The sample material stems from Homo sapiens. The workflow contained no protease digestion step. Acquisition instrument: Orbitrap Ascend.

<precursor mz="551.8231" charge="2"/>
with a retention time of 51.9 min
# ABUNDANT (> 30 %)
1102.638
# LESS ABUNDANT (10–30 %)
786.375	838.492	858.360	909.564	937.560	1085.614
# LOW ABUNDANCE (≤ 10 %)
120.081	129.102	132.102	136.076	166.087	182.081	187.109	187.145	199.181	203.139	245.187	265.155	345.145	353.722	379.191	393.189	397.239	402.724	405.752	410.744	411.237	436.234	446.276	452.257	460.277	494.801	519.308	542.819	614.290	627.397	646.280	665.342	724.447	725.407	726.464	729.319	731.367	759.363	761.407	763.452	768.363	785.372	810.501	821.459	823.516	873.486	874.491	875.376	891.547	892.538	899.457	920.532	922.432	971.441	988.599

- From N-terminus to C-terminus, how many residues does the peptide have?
  9 residues.

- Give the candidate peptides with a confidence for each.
  NPKRQTLVF
Conf.: 99%
Also possible: nothing close

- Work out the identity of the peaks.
  imm. F = 120.081, y1 = 166.087, y2 = 265.155, b7-18^2 = 410.744, b7-17^2 = 411.237, y7^2 = 446.276, b8-18^2 = 460.277, y8^2 = 494.801, precursor-18^2 = 542.819, int(PKRQTL) = 724.447, b6 = 725.407, y6 = 763.452, a7 = 810.501, b7-17 = 821.459, b7 = 838.492, y7 = 891.547, a8 = 909.564, b8-17 = 920.532, b8 = 937.560, y8 = 988.599, precursor = 1102.638